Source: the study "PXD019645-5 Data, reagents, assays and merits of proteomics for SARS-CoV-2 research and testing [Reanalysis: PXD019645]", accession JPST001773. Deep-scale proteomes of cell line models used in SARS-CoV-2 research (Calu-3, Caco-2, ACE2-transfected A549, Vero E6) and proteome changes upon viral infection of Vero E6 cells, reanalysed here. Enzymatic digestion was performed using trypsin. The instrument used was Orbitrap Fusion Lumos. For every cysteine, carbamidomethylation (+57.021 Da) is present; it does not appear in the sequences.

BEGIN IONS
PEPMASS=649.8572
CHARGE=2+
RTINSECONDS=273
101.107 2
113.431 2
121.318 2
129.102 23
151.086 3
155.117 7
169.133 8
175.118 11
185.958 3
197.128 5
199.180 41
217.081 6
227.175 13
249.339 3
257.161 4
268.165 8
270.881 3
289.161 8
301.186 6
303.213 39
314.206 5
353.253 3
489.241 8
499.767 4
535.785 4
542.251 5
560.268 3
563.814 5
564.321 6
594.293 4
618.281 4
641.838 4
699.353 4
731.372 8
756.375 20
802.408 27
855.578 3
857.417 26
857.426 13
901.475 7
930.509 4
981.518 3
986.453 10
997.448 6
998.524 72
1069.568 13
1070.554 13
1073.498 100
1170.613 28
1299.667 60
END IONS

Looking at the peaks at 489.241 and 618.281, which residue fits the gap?
Measured gap 129.040 versus residue mass 129.043: a match to glutamate (E).

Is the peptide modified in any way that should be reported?
No, there is none to report.

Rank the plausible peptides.
  KTAPVALEAENR [secure]

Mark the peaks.
175.118 [y1]; 289.161 [y2]; 489.241 [y4]; 618.281 [y5]; 731.372 [y6]; 802.408 [y7]; 901.475 [y8]; 998.524 [y9]; 499.767 [y9 2+]; 1069.568 [y10]; 1170.613 [y11]; 301.186 [b3]; 101.107 [a1]; 268.165 [internal APV]

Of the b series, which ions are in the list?
b3.